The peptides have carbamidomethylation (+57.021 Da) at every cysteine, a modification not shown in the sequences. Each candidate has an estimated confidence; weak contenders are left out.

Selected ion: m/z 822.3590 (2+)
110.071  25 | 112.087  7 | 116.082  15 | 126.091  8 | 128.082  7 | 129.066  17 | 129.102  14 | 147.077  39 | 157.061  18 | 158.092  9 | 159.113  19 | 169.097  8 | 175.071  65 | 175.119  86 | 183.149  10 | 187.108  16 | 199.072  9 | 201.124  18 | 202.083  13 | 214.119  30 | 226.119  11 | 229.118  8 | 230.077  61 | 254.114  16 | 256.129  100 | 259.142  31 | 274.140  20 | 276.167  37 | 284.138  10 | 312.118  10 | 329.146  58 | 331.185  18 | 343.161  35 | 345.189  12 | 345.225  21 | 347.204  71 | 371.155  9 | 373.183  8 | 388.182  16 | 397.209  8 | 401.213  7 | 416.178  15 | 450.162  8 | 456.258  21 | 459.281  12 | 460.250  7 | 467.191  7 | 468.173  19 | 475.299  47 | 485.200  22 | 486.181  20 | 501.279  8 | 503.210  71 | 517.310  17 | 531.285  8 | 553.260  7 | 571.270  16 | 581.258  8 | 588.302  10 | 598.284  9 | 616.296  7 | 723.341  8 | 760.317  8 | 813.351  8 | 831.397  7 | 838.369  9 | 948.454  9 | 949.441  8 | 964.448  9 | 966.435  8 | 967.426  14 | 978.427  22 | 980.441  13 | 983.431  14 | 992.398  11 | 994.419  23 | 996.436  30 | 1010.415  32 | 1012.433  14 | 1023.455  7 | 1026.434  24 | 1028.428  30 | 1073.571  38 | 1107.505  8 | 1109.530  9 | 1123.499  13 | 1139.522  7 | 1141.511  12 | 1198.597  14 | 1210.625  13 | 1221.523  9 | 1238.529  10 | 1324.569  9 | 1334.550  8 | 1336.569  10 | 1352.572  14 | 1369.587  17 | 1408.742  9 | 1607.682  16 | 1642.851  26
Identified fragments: -
Proposed peptides: no confident match
Observed mass: 1642.703 Da

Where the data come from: Derived from Homo sapiens. Sample conditions: strain: HEK293T; material: cell lysate pulldown; extract: neutravidin affinity pulldown. The digestion used trypsin. Mass spectrometer used: Orbitrap Exploris 480. Processing: isotope clusters collapsed and converted to charge 1; other peaks left as measured.